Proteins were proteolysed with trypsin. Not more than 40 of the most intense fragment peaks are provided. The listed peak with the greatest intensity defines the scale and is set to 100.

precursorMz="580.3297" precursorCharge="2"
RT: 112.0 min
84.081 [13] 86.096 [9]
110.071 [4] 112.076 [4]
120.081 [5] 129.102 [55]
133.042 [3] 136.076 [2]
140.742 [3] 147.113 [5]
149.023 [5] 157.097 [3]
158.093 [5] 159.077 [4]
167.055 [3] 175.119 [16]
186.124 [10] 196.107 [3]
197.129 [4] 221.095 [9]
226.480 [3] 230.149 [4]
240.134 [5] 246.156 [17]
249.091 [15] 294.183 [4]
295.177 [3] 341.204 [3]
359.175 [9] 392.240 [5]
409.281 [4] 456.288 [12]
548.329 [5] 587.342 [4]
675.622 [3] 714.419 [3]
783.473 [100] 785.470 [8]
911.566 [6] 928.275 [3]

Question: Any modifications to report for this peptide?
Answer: Yes, it has oxidation on M1.

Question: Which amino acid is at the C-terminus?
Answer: Arginine (R)

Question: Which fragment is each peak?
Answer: 84.081 -> Imm-K-NH3, 86.096 -> Imm-L/I, 158.093 -> y1-NH3, 175.119 -> y1, 197.129 -> internal PV, 221.095 -> a2, 230.149 -> internal TK, 246.156 -> y2, 249.091 -> b2, 294.183 -> y5²⁺, 359.175 -> b3-H2O, 392.240 -> y7²⁺, 409.281 -> internal PVVI, 456.288 -> y8²⁺, 548.329 -> precursor-CH4SO²⁺, 783.473 -> y7, 911.566 -> y8

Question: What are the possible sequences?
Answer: M[+15.9949]TKPVVIEAR (secure, 99%)

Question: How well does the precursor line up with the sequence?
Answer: Calculation gives m/z 580.3288, hence an error of +1.5 ppm.